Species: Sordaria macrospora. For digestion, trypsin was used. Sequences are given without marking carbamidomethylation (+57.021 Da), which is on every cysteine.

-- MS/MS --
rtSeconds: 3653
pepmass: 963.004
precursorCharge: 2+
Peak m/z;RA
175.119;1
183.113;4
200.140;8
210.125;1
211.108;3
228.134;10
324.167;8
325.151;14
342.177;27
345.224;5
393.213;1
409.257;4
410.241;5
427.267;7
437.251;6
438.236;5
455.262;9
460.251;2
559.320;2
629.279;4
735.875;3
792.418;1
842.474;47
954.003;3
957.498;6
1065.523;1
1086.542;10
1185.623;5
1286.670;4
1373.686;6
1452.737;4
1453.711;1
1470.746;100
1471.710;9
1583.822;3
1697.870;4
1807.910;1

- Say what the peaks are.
  175.119 y1 +R; 345.224 y3 +VA; 460.251 y4 +D; 559.320 y5 +V; 842.474 y8 +PSV; 957.498 y9 +D; 1086.542 y10 +E; 1286.670 y12 +TV; 1373.686 y13 +S; 1470.746 y14 +P; 735.875 y14²⁺; 1583.822 y15 +I; 792.418 y15²⁺; 1697.870 y16 +N; 228.134 b2 +QV; 342.177 b3 +N; 455.262 b4 +I; 1452.737 y14-H2O; 1453.711 y14-NH3; 210.125 b2-H2O; 211.108 b2-NH3; 324.167 b3-H2O; 325.151 b3-NH3; 437.251 b4-H2O; 438.236 b4-NH3; 1065.523 b10-H2O; 200.140 a2; 427.267 a4; 954.003 parent-H2O²⁺; 629.279 internal-PSTVED

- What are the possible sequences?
  #1 QVNIPSTVEDPSVVDVAR, 99%

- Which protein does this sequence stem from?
  Uncharacterized protein (SMACR_06580, A0A8S8ZPQ5), residues 651 to 668.

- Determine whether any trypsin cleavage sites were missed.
  There are none.